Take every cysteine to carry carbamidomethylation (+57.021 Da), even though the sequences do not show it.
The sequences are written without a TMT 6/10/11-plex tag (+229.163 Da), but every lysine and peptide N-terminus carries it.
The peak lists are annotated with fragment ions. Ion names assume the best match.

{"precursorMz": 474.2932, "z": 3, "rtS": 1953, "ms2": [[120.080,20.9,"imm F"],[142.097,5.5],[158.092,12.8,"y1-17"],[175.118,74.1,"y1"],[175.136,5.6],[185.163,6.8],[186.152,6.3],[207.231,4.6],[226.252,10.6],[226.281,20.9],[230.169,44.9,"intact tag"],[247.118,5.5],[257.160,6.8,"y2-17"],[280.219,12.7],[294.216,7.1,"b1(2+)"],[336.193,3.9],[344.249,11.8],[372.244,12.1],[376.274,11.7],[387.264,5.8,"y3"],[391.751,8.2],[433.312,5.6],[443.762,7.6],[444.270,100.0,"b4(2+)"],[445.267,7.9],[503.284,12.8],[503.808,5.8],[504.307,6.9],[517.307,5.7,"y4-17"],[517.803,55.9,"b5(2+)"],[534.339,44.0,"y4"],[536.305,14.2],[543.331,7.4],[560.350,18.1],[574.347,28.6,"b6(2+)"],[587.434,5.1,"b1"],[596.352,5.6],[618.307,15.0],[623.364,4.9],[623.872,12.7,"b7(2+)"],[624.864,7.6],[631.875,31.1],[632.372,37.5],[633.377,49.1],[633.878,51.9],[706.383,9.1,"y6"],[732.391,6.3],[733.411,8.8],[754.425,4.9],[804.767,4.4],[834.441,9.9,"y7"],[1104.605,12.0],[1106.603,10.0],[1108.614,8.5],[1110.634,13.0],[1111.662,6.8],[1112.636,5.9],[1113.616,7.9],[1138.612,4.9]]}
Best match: KQGDFLVR, 0.99
Modified residues: only the fixed ones
Elemental formula: C59[13C]8H111N15[15N]2O16
Calculated mass: 1419.8604 Da
Precursor error: -1.8 ppm
Intensity explained: 47%
Backbone bonds with an ion: 6 of 7
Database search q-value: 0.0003

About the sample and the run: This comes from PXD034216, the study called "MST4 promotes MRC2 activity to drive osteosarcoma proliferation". Species sampled: Homo sapiens. The sample: strain: SaOS-2; material: osteosarcoma cells; tmt mix: MST4 overexpression and empty vector control, three replicates each. Protein digestion was performed with trypsin. Recorded with HCD fragmentation (instrument: Orbitrap Fusion).